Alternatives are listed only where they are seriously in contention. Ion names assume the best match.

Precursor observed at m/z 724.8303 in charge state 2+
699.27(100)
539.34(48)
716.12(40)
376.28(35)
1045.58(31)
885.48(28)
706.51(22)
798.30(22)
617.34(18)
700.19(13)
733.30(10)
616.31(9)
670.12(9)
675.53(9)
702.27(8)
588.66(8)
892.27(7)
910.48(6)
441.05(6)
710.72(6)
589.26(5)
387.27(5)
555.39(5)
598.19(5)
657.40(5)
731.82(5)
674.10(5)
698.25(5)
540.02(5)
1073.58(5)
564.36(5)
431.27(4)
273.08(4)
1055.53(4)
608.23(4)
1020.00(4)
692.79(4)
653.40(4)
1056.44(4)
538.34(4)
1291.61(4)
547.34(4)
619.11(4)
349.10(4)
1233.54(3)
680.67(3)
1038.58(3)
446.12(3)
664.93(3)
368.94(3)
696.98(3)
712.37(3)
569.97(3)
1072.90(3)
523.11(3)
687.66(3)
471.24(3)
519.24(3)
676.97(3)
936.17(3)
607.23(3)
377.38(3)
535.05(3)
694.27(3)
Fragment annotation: b3 273.08, y1 376.28, y1 isotope 377.38, b4-NH3 387.27, y2 539.34, b5 564.36, y8^2 617.34, y3 699.27, y3 isotope 700.19, precursor-H2O^2 716.12, b7-NH3 733.30, y4 798.30, y5 885.48, b8-H2O 892.27, b8 910.48, y6 1045.58, b9-H2O 1055.53, b9 1073.58, y8 1233.54
Assignment: TNGMC(cam)SVC(cam)YK(tmt) [99%]
Modifications: carbamidomethylation on C5, carbamidomethylation on C8 and a TMT 6/10/11-plex tag on K10; Formula: C56[13C]4H98N15[15N]O19S3; Calculated monoisotopic mass: 1447.6461 Da; Error: -0.0 ppm; Intensity explained: 64%; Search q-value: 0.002

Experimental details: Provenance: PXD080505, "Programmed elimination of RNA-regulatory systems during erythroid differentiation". Organisms in this study: Homo sapiens and Mus musculus. Digestion of the proteins employed trypsin. Fragmentation | CID. Fragment tolerance: 0.5 m/z.